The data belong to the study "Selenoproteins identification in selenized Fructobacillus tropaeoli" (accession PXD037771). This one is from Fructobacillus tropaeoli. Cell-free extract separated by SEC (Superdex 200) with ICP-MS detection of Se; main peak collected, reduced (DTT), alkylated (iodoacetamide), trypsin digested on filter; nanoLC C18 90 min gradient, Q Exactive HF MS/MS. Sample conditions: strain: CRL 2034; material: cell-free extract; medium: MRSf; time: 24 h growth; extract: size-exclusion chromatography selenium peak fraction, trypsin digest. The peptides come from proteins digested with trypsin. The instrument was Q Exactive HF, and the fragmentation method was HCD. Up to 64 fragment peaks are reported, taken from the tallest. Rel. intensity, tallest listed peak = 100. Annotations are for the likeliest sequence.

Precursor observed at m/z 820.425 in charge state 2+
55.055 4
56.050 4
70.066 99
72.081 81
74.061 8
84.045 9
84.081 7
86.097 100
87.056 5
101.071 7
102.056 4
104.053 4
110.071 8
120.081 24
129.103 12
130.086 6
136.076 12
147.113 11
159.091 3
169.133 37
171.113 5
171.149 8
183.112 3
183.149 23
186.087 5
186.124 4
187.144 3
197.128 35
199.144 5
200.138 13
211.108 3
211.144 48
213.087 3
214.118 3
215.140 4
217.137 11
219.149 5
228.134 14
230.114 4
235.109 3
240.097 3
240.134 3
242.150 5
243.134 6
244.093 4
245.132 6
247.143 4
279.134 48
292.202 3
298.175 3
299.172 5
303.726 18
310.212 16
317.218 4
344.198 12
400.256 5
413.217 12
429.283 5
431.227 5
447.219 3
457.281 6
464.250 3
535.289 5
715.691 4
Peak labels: [(70.066, "imm. P"), (72.081, "imm. V"), (84.045, "imm. E-H2O"), (84.081, "imm. K-NH3"), (86.097, "imm. L/I"), (102.056, "imm. E"), (104.053, "imm. M"), (120.081, "imm. F"), (129.103, "y1-H2O"), (130.086, "y1-NH3"), (147.113, "y1"), (169.133, "int PV-CO"), (171.113, "int GI"), (183.149, "a2"), (197.128, "int PV"), (211.144, "b2"), (215.140, "int LE-CO"), (219.149, "int VF-CO"), (235.109, "int FS"), (243.134, "int LE"), (247.143, "int VF"), (292.202, "b3-H2O"), (310.212, "b3"), (317.218, "y3"), (344.198, "int PVF"), (400.256, "y4-CH4SO"), (429.283, "a4"), (431.227, "int PVFS"), (457.281, "b4"), (464.250, "y4"), (535.289, "y5")]
Call: LPVFSFGDLEAM[+15.9949]GIK (confident, 99%)
Modifications: oxidation on M12
Formula: C76H118N16O22S
Explained intensity: 70%
Precursor neutral mass: 1638.835 Da